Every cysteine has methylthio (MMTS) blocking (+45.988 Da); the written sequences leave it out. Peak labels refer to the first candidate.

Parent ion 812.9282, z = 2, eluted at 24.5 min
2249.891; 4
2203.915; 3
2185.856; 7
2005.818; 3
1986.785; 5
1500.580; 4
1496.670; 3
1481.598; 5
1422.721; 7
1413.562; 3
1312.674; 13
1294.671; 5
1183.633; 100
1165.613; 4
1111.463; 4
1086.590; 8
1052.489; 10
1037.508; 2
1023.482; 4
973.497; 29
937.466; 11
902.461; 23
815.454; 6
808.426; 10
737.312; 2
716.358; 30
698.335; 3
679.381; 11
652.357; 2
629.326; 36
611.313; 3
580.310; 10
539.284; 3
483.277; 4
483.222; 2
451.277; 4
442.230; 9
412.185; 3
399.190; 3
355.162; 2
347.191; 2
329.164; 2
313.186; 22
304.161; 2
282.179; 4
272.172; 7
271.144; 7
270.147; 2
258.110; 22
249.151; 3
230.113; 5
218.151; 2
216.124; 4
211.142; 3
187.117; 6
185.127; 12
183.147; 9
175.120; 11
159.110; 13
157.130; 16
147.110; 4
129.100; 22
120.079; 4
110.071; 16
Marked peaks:
ion	m/z
y2	218.151
y3	347.191
y6	629.326
y7	716.358
y9	902.461
y10	973.497
y11	1086.590
y12	1183.633
y13	1312.674
b2	185.127
b3	313.186
b4	442.230
b5	539.284
y6-H2O	611.313
y12-H2O	1165.613
y13-H2O	1294.671
y14-H2O	1422.721
int QE-CO	230.113
int QE	258.110
int QEP	355.162
int PGQE	412.185
int PGQEA	483.222
Assignment: AIQEPIASVSPGQEAK - 99%
Formula: C70H117N19O25
Mass error: -3.0 ppm
Backbone bonds with an ion: 10 of 15
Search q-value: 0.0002
Protein match: Protein-glutamine gamma-glutamyltransferase 2 (TGL2, A0AAD8FUD1)
Residues: 720-735
Neutral mass: 1623.842 Da

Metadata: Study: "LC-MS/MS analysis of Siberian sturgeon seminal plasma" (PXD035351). The biological source of the sample is Acipenser baerii. Sample details: material: seminal plasma; treatment: LH-RH injection. Proteins were proteolysed with trypsin. Instrument for these spectra: Orbitrap Exploris 480.